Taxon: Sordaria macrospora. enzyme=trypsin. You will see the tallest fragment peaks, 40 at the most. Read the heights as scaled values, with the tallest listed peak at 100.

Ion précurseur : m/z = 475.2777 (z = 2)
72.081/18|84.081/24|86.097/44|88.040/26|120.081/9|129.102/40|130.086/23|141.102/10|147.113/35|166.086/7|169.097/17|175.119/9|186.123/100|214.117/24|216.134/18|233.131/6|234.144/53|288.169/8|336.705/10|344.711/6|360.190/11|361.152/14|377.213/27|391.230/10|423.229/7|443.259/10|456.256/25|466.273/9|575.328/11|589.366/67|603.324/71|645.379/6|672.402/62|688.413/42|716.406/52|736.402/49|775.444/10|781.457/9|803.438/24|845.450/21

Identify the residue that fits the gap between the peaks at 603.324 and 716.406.
Measured gap 113.082 versus residue mass 113.084: a match to leucine or isoleucine (L/I).

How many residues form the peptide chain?
Number of residues: 8.

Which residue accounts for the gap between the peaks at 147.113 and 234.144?
Gap: 87.031 | Match: serine (S) | Residue mass: 87.032

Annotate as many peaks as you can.
84.081 immonium K-NH3 | 86.097 immonium L/I | 120.081 immonium F | 129.102 y1-H2O | 130.086 y1-NH3 | 147.113 y1 | 216.134 y2-H2O | 234.144 y2 | 456.256 b4 | 466.273 parent-H2O++ | 575.328 a5 | 603.324 b5 | 688.413 a6 | 716.406 b6 | 775.444 a7 | 803.438 b7

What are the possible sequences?
#1 GRLEFISK (95%)
Likely also present: NVM(+15.99)LVTTR (2+), giving 175.119 y1 | 214.117 b2 | 361.152 b3 | 377.213 y3 | 589.366 y5 | 736.402 y6